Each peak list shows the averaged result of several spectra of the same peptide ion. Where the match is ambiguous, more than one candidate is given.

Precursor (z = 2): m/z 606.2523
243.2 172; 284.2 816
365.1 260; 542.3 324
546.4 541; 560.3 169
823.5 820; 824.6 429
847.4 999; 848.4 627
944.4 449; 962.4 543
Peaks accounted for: 284.2 y2+ +HK; 546.4 y4+ +MM; 847.4 y6+ +WD; 365.1 b3+ +SYN; 848.4 y6+ isotope
Putative IDs:
* SYNWDMMHK: 0.90
Elemental formula: C53H74N14O15S2
Share of listed intensity explained: 53%
Residues the ladder does not order: S1-N3, W4-D5, H8-K9

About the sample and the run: Source organism: Escherichia coli. Fragment ions were generated by HCD. Fragment tolerance: 0.5 m/z.